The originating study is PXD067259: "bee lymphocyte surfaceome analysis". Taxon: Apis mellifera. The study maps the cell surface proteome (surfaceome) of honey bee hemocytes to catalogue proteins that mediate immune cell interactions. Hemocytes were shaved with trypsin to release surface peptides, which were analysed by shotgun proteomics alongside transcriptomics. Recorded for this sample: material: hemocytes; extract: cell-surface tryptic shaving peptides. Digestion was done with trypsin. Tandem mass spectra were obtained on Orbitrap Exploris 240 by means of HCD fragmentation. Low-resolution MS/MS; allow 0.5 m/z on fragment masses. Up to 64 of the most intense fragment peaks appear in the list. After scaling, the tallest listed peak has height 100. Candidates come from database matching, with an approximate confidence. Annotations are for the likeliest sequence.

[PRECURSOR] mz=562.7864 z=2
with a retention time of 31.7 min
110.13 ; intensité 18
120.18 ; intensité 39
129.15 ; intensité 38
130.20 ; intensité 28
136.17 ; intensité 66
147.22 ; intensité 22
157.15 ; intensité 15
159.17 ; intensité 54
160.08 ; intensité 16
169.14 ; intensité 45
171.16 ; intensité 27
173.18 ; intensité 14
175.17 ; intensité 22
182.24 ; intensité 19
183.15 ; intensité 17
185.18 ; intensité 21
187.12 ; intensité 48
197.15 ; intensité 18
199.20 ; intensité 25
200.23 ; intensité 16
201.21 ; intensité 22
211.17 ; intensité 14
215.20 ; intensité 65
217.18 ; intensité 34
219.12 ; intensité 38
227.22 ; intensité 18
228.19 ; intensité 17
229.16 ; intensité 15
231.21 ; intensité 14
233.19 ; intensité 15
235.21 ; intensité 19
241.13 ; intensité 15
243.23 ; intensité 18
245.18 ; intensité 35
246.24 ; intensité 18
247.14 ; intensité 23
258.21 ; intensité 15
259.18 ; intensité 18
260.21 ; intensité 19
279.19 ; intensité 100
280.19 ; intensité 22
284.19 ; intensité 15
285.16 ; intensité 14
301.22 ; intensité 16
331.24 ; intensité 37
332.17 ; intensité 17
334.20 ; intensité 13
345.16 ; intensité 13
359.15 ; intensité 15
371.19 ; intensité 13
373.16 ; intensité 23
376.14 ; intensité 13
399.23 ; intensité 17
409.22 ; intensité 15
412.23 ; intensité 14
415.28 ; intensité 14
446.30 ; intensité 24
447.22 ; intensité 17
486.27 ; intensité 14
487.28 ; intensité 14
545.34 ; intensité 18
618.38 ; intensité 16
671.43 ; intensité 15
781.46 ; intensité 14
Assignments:
| m/z | ion |
|---|---|
| 147.22 | y1 +K |
| 260.21 | y2 +L |
| 487.28 | y4 +NL |
| 618.38 | y5 +M |
| 781.46 | y6 +Y |
| 215.20 | b2 +VD |
| 129.15 | y1-H2O |
| 243.23 | y2-NH3 |
| 197.15 | b2-H2O |
| 187.12 | a2 |
| 136.17 | imm(Y) |
Assignment: VDEYMNLLK
Estimated confidence: secure, 99%
Could also be: none
Elemental formula: C50H81N11O16S
Calculated mass: 1123.5583 Da
Explained intensity: 23%
Bond coverage: 6 of 8
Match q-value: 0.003
Protein: Alpha-2-macroglobulin receptor-associated protein (411533, A0A7M7R552)
Residues: 189-197
Species: Apis mellifera
Stretches of unproven order: V1-D2, N6-L7